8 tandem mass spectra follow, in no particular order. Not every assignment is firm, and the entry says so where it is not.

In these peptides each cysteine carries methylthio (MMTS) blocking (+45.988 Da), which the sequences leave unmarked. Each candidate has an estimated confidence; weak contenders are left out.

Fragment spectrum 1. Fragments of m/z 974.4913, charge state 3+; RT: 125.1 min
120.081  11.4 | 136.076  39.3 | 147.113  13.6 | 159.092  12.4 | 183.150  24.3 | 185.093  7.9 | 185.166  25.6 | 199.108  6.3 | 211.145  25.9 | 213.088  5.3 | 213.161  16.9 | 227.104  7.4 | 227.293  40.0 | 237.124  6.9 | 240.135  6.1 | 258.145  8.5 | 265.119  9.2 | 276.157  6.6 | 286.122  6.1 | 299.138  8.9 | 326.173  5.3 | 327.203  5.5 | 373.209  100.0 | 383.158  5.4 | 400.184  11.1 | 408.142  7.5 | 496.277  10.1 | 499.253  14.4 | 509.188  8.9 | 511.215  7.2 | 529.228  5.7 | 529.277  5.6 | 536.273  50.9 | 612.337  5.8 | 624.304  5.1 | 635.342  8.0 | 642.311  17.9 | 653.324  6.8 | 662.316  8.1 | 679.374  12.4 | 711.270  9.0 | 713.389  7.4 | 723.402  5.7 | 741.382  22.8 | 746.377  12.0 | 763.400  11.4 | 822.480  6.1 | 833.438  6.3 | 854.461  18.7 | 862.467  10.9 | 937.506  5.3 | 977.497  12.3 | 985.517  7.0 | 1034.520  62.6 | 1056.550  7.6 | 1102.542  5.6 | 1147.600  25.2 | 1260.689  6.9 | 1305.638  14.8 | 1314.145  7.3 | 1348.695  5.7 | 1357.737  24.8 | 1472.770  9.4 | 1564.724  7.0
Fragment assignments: 373.209 -> y3; 1034.520 -> y9; 536.273 -> y4; 136.076 -> immonium Y; 211.145 -> int(PL); 185.166 -> a2; 1147.600 -> y10; 1357.737 -> y12; 183.150 -> int(PL-CO); 741.382 -> b7; 854.461 -> b8; 642.311 -> b6; 213.161 -> b2; 147.113 -> y1; 679.374 -> y12++; 977.497 -> y8; 746.377 -> y6-NH3; 763.400 -> y6; 400.184 -> int(NAN[+0.9840]V); 862.467 -> y7; 496.277 -> int(PLLGD); 1472.770 -> y13; 265.119 -> int(TY); 509.188 -> int(TYED); 258.145 -> y2-H2O; 635.342 -> y5; 185.093 -> int(DP-CO); 1056.550 -> b10; 408.142 -> int(YED); 713.389 -> a7; 227.104 -> int(PE); 1564.724 -> b14; 1260.689 -> y11; 237.124 -> int(TY-CO); 276.157 -> y2; 199.108 -> int(PE-CO); 327.203 -> int(VQV); 213.088 -> int(DP); 326.173 -> int(DPL); 624.304 -> b6-H2O
Possible peptides: {"VIENAN[+0.9840]VIMATYEDPLLGDVQVYPEK": "60%", "VIEN[+0.9840]ANVIMATYEDPLLGDVQVYPEK": "35%"}
The site of the modification is ambiguous.
Observed mass: 2920.452 Da

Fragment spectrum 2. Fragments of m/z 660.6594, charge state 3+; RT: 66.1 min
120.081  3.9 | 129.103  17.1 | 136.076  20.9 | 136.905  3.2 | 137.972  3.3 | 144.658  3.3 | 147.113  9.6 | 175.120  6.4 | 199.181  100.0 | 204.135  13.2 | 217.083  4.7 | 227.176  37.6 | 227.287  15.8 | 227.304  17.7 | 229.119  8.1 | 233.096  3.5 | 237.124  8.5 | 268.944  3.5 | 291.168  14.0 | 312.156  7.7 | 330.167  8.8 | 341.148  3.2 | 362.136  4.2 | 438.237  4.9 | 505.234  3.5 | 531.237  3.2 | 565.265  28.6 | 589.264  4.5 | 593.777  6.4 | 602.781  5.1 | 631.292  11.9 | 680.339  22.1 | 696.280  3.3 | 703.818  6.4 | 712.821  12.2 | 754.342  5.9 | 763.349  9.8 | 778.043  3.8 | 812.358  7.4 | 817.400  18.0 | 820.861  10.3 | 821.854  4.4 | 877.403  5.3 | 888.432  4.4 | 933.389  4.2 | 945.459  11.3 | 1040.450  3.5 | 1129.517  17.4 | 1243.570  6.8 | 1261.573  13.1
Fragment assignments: 199.181 -> a2; 227.176 -> b2; 565.265 -> y12-H2O++; 680.339 -> y8; 136.076 -> immonium Y; 817.400 -> y9; 1129.517 -> y12-H2O; 129.103 -> y1-H2O; 291.168 -> y3; 204.135 -> y2; 1261.573 -> y14; 712.821 -> y15++; 631.292 -> y14++; 945.459 -> y11; 820.861 -> y17++; 763.349 -> y16++; 147.113 -> y1; 330.167 -> int(IDT); 229.119 -> int(ID); 312.156 -> int(IDT-H2O); 1243.570 -> y14-H2O; 593.777 -> y13-H2O++; 703.818 -> y15-H2O++; 754.342 -> y16-H2O++; 877.403 -> y18++; 602.781 -> y13++; 438.237 -> y4; 217.083 -> int(DT); 888.432 -> y10; 120.081 -> immonium F
Possible peptides: {"IIIDTYGGW[+15.9949]GAHGGGAFSGK": "75%"}
Observed mass: 1978.956 Da

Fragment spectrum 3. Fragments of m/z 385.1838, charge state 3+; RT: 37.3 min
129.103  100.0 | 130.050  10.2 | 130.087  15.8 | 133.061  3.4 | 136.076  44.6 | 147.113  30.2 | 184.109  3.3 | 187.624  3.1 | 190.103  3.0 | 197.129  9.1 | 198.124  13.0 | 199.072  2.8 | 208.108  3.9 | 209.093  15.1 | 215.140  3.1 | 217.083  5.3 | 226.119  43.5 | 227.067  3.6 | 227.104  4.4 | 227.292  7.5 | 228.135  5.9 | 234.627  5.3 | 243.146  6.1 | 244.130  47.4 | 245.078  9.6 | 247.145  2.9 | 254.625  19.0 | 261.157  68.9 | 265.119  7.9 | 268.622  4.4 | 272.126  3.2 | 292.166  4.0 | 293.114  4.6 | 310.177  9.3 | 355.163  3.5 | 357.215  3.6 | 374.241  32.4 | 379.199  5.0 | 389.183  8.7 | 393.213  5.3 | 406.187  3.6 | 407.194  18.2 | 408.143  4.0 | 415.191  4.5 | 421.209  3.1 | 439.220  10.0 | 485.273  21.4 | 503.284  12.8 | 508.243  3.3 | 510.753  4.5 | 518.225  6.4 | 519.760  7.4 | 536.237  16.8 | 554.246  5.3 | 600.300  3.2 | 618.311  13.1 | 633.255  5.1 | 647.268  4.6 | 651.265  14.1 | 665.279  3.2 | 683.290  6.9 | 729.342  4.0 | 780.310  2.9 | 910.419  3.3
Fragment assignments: 129.103 -> y1-H2O; 261.157 -> y2; 244.130 -> b2; 136.076 -> immonium Y; 226.119 -> b2-H2O; 374.241 -> y3; 147.113 -> y1; 485.273 -> y4-H2O; 407.194 -> b3; 536.237 -> b4; 130.087 -> y1-NH3; 651.265 -> b5; 618.311 -> y5; 503.284 -> y4; 245.078 -> int(ED); 389.183 -> b3-H2O; 265.119 -> int(YE-CO); 519.760 -> y8++; 518.225 -> b4-H2O; 243.146 -> y2-H2O; 228.135 -> int(IN); 217.083 -> int(ED-CO); 633.255 -> b5-H2O; 379.199 -> a3; 293.114 -> int(YE); 510.753 -> y8-H2O++; 268.622 -> b4++; 227.104 -> b2-NH3; 292.166 -> int(KY); 729.342 -> y6-H2O; 408.143 -> int(YED); 357.215 -> y3-NH3; 227.067 -> int(ED-H2O); 508.243 -> a4; 910.419 -> y7; 600.300 -> y5-H2O; 421.209 -> int(KYE); 187.624 -> y3++; 780.310 -> b6
Possible peptides: {"[+27.9949]-SKYEDEINK": "85%"}
Calculated mass: 1152.5299 Da
Observed mass: 1152.530 Da

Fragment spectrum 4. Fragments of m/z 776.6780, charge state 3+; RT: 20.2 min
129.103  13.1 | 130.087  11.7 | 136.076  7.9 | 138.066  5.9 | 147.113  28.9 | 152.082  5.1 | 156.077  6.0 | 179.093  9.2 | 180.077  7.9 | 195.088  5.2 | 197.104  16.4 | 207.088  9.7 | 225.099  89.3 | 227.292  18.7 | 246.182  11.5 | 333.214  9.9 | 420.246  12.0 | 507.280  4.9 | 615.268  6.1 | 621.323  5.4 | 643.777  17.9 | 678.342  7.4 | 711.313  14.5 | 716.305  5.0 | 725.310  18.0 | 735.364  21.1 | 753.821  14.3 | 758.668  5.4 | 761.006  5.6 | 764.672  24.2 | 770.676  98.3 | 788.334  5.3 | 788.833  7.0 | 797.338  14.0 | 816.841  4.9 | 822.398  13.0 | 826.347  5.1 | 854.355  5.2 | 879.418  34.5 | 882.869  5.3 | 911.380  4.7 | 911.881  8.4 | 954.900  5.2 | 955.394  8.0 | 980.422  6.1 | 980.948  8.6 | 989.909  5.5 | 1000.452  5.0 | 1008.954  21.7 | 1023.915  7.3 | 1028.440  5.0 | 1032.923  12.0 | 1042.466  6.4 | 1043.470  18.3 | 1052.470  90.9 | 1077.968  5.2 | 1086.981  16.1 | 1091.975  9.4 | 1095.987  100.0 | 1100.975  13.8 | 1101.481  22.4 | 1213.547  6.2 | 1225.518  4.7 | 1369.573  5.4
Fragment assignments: 1095.987 -> y27++; 770.676 -> precursor-H2O+++; 1052.470 -> y26++; 225.099 -> b2; 879.418 -> y11; 147.113 -> y1; 1008.954 -> y25++; 735.364 -> y9; 1043.470 -> y26-H2O++; 725.310 -> b17++; 643.777 -> b16++; 197.104 -> a2; 1086.981 -> y27-H2O++; 753.821 -> b18++; 797.338 -> b19++; 129.103 -> y1-H2O; 822.398 -> y10; 420.246 -> y4; 1032.923 -> b26-H2O++; 130.087 -> y1-NH3; 246.182 -> y2; 333.214 -> y3; 207.088 -> b2-H2O; 911.881 -> b23++ isotope; 955.394 -> b24++ isotope; 136.076 -> immonium Y; 678.342 -> y8; 788.833 -> b19-H2O++ isotope; 1213.547 -> y15; 615.268 -> b15++; 621.323 -> y7; 882.869 -> b22++; 788.334 -> b19-H2O++; 854.355 -> b21++; 954.900 -> b24++; 716.305 -> b17-H2O++; 507.280 -> y5; 816.841 -> b20-H2O++; 911.380 -> b23++
Possible peptides: {"HSSGGGSR[+14.0157]GGSSSGGGYGSGGGGSSSVK": "75%"}
Observed mass: 2327.012 Da

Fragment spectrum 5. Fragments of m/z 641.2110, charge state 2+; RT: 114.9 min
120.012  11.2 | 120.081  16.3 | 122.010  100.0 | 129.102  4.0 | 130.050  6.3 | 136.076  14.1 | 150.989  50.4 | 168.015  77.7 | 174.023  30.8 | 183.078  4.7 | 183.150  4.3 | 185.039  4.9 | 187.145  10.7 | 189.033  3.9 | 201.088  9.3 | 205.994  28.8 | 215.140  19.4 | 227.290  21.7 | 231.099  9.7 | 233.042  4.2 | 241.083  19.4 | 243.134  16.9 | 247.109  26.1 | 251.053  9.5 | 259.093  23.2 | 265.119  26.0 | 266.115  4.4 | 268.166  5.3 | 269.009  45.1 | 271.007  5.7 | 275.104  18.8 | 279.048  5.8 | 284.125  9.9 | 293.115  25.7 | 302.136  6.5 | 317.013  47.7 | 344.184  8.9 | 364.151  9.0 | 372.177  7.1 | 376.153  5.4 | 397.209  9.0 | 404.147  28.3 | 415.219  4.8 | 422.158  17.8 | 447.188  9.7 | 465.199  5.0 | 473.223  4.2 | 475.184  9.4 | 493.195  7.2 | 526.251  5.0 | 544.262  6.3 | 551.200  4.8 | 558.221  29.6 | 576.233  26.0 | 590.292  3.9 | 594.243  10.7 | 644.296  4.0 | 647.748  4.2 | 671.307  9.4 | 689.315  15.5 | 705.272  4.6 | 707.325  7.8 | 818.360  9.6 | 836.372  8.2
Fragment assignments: 168.015 -> y1; 317.013 -> y2; 404.147 -> b3-H2O; 265.119 -> a2; 576.233 -> b5-H2O; 293.115 -> b2; 275.104 -> b2-H2O; 422.158 -> b3; 689.315 -> b6-H2O; 136.076 -> immonium Y; 594.243 -> b5; 284.125 -> int(EAT-H2O); 818.360 -> b7-H2O; 475.184 -> b4-H2O; 364.151 -> int(YEA); 344.184 -> int(TLE); 836.372 -> b7; 707.325 -> b6; 493.195 -> b4; 372.177 -> int(LEE); 302.136 -> int(EAT); 465.199 -> a4; 415.219 -> int(EATL); 473.223 -> int(TLEE)
Possible peptides: {"EYEATLEECC": "99%"}
Calculated mass: 1280.4069 Da
Observed mass: 1280.407 Da

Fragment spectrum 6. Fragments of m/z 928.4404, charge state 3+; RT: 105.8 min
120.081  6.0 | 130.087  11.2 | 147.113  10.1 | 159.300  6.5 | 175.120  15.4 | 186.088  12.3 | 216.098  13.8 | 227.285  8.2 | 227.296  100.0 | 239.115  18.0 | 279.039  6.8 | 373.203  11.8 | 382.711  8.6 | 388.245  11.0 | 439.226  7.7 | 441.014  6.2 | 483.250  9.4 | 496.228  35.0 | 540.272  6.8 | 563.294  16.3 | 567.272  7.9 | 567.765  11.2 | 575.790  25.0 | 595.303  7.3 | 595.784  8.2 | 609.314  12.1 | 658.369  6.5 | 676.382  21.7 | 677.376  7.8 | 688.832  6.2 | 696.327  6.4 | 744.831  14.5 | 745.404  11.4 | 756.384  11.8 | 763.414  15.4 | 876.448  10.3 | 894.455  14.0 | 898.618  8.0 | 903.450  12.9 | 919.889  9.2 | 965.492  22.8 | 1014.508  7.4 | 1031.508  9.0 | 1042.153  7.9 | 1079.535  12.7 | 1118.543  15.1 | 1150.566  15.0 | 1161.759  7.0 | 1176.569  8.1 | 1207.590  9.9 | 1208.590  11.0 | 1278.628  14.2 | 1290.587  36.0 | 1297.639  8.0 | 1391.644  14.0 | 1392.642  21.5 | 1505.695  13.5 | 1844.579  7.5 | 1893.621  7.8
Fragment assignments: 1290.587 -> y11; 496.228 -> y4; 575.790 -> b12++; 965.492 -> b10; 676.382 -> b7; 1392.642 -> y12 isotope; 239.115 -> b2; 563.294 -> b6; 763.414 -> b8; 1118.543 -> y9; 1150.566 -> b12; 744.831 -> y13-NH3++; 1278.628 -> b14; 894.455 -> b9; 1391.644 -> y12; 216.098 -> int(NT); 1505.695 -> y13; 903.450 -> y7; 1079.535 -> b11; 186.088 -> int(AN); 609.314 -> y5; 756.384 -> y6; 373.203 -> b8-H2O++; 745.404 -> b8-H2O; 130.087 -> y1-NH3; 1208.590 -> b13 isotope; 876.448 -> b9-H2O; 147.113 -> y1; 1207.590 -> b13; 483.250 -> b10++; 1031.508 -> y8; 595.784 -> b13-NH3++; 567.272 -> b12-NH3++; 540.272 -> b11++; 658.369 -> b7-H2O; 696.327 -> y12++; 120.081 -> immonium F
Possible peptides: {"HTGPGILSMANAGANTN[+0.9840]GSQFFICTVK": "90%"}
Calculated mass: 2782.2877 Da
Observed mass: 2782.299 Da

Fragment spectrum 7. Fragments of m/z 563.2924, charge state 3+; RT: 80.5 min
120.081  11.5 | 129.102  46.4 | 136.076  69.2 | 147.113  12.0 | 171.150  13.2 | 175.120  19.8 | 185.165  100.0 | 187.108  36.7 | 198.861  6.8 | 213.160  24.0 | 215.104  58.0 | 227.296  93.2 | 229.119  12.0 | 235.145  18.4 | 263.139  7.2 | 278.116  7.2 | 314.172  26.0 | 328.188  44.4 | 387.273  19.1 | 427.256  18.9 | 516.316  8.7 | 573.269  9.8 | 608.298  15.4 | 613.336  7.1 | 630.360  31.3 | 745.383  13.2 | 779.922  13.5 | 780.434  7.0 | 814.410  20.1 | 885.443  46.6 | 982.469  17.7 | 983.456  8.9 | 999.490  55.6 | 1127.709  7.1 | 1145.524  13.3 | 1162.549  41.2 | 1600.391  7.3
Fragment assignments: 185.165 -> a2; 136.076 -> immonium Y; 215.104 -> int(DV); 999.490 -> y9; 885.443 -> y8; 328.188 -> b3; 1162.549 -> y10; 187.108 -> int(DV-CO); 630.360 -> y5; 314.172 -> int(DVV); 213.160 -> b2; 814.410 -> y7; 175.120 -> y1; 387.273 -> y3; 427.256 -> b4; 235.145 -> int(VY-CO); 982.469 -> y9-NH3; 1145.524 -> y10-NH3; 229.119 -> int(LD); 573.269 -> y10-NH3++; 516.316 -> y4; 263.139 -> int(VY); 278.116 -> int(YN); 613.336 -> y5-NH3
Possible peptides: {"VLDVVYNASN[-17.0265]NELVR": "70%"}
Observed mass: 1686.855 Da

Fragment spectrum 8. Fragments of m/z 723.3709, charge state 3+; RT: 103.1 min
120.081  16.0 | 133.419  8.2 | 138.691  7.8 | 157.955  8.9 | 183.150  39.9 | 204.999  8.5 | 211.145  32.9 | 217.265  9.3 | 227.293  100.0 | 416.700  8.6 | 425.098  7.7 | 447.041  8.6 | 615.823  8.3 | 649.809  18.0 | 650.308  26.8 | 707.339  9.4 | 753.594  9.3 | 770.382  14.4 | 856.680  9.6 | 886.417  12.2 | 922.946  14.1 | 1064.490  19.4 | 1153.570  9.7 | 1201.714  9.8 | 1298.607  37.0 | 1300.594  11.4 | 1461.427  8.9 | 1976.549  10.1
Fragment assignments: 183.150 -> a2; 1298.607 -> y11; 211.145 -> b2; 650.308 -> y11++ isotope; 1064.490 -> y9; 649.809 -> y11++; 120.081 -> immonium F; 770.382 -> y14++; 922.946 -> y17++; 707.339 -> y6
Possible peptides: {"IPLFSAAGLPHN[+0.9840]EIAAQICR": "85%"}
Calculated mass: 2167.0918 Da
Observed mass: 2167.091 Da

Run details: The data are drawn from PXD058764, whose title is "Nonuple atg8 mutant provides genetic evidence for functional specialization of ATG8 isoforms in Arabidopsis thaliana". Sample: Arabidopsis thaliana. The sample: strain: Col-0; material: seedlings, 7-day-old; extract: streptavidin pull-down of biotinylated proteins, on-bead trypsin digest. The peptides result from digestion with trypsin. These are HCD spectra acquired on Orbitrap Exploris 480.